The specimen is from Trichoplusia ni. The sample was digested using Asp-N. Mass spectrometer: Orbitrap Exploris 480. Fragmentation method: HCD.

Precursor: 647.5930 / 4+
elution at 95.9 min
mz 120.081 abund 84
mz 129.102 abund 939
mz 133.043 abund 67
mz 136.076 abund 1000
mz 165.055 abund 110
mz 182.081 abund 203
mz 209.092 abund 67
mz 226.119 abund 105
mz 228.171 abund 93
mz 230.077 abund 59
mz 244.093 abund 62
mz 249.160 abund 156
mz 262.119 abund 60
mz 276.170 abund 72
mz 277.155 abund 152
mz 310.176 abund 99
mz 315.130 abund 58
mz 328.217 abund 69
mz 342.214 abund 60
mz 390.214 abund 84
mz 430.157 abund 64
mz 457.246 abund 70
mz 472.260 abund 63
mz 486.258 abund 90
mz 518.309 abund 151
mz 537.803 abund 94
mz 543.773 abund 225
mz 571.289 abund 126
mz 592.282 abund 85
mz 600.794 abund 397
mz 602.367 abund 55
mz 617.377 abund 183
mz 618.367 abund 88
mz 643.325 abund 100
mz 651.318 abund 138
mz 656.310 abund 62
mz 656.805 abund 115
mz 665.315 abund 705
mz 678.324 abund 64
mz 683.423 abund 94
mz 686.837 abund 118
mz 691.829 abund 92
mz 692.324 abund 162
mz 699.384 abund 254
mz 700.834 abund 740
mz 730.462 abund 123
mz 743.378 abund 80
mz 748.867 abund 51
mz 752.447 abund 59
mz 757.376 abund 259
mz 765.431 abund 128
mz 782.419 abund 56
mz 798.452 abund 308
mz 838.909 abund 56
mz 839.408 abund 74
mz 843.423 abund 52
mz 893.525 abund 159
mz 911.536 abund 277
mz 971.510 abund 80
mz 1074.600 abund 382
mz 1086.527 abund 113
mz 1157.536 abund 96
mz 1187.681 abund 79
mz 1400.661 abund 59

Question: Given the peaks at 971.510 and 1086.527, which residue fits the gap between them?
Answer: Subtraction gives 115.017, which matches the residue mass of aspartate (D) (115.027).

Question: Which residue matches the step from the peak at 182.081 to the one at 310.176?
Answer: A residue mass of 128.095, that of lysine (K), matches the observed gap of 128.095.

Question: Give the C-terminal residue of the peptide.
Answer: Y = tyrosine.

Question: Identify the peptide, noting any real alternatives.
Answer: DKGRILC(cam)GADNEAIYLVKNFKY
Posterior probability: 0.85

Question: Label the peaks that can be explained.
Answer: 182.081 is y1, 310.176 is y2, 571.289 is y4, 699.384 is y5, 798.452 is y6, 911.536 is y7, 1074.600 is y8, 537.803 is y8++, 1187.681 is y9, 683.423 is b6, 342.214 is b6++, 971.510 is b9, 486.258 is b9++, 1086.527 is b10, 543.773 is b10++, 600.794 is b11++, 665.315 is b12++, 1400.661 is b13, 700.834 is b13++, 757.376 is b14++, 838.909 is b15++, 226.119 is b2-H2O, 277.155 is b5-NH3++, 592.282 is b11-NH3++, 656.310 is b12-H2O++, 656.805 is b12-NH3++, 691.829 is b13-H2O++, 692.324 is b13-NH3++, 748.867 is b14-NH3++, 228.171 is internal VK, 230.077 is internal DN, 244.093 is internal NE, 262.119 is internal NF, 276.170 is internal FK, 315.130 is internal NEA, 390.214 is internal KNF, 430.157 is internal ADNE, 518.309 is internal KNFK, 120.081 is imm. F, 133.043 is imm. C(cam), 136.076 is imm. Y, 839.408 is b15++ isotope

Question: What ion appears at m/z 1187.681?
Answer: The ion observed at m/z 1187.681 is y9. It represents the last 9 residues (IYLVKNFKY), charge 1+.

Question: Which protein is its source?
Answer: Nucleoporin Nup43 (LOC113496447, A0A7E5VT44), residues 325 to 346.

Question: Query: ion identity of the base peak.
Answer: m/z 136.076 is due to imm. Y, that is, the immonium ion of tyrosine.